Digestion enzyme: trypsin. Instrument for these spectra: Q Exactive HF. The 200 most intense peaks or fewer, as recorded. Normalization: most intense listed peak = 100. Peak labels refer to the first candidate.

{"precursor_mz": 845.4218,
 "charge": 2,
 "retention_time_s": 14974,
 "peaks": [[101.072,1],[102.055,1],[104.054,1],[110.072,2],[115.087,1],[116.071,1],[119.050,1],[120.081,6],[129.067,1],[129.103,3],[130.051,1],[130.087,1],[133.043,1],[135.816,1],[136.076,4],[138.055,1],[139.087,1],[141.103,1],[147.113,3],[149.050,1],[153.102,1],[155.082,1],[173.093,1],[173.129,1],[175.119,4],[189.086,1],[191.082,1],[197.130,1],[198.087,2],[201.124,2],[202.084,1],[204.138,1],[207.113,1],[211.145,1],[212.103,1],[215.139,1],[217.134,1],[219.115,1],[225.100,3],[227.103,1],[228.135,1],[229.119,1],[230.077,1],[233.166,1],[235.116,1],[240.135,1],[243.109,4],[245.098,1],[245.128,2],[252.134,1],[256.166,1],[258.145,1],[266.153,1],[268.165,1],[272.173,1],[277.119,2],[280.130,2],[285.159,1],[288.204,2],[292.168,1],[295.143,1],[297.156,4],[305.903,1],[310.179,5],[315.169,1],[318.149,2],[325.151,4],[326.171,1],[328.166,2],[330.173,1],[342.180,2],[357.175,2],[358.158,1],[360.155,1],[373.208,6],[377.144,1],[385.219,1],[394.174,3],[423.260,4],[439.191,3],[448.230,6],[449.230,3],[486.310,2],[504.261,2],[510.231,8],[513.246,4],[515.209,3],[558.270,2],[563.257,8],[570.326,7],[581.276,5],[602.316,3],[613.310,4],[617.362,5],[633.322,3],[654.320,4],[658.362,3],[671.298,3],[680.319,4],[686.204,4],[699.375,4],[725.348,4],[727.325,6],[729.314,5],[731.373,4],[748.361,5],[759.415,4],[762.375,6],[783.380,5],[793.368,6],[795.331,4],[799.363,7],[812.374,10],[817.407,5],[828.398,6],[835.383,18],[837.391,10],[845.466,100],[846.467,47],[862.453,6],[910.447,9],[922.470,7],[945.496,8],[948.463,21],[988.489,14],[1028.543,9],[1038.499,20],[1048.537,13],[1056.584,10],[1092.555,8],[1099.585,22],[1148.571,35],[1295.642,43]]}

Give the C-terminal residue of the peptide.
K, lysine.

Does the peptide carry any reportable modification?
Yes, the peptide has oxidation on M7.

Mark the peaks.
147.113 (y1 +K) | 310.179 (y2 +Y) | 423.260 (y3 +L) | 570.326 (y4 +F) | 699.375 (y5 +E) | 945.496 (y7 +VF) | 1092.555 (y8 +M(+15.99)) | 243.109 (b2 +QN) | 342.180 (b3 +V) | 129.103 (y1-H2O) | 130.087 (y1-NH3) | 292.168 (y2-H2O) | 1028.543 (y8-CH4SO) | 1099.585 (y9-CH4SO) | 225.100 (b2-H2O) | 325.151 (b3-NH3) | 439.191 (b4-NH3) | 510.231 (b5-NH3) | 581.276 (b6-NH3) | 727.325 (b7-H2O) | 101.072 (a1) | 102.055 (imm E) | 104.054 (imm M) | 120.081 (imm F) | 136.076 (imm Y)

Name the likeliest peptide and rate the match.
QNVNAAM(+15.99)VFEFLYK (firm)

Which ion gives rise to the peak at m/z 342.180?
m/z 342.180 is labelled b3, which refers to the first 3 residues (QNV), charge 1+.

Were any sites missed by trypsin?
Zero.

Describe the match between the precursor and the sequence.
m/z (calc) = 845.4189; error = +3.4 ppm.

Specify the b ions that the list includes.
b2 and b3.